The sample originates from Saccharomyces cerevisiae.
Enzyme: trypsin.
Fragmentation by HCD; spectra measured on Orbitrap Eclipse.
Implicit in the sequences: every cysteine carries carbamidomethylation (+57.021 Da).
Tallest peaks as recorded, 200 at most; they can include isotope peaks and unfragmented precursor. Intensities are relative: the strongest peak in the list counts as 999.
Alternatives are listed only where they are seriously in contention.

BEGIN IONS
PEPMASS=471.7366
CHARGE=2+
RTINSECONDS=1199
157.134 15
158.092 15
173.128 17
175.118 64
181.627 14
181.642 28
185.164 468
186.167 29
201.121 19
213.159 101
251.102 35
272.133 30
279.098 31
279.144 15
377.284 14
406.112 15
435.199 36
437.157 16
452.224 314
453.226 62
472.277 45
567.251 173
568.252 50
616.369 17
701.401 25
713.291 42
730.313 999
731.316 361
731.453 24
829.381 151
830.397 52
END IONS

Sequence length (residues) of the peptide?
It contains 7 residues.

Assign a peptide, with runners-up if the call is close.
LVYDYNR
Certainty: confident
Other possibilities: -

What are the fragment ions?
mz,ion
730.313,y5
185.164,a2
731.316,y5+i
452.224,y3
567.251,y4
829.381,y6
213.159,b2
175.118,y1
453.226,y3+i
568.252,y4+i
713.291,y5-NH3
435.199,y3-NH3
251.102,internal YD-CO
279.098,internal YD
272.133,y2-NH3
186.167,a2+i
158.092,y1-NH3

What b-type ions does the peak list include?
b2.

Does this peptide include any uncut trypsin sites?
Zero.

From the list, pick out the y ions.
y1, y3, y4, y5 and y6.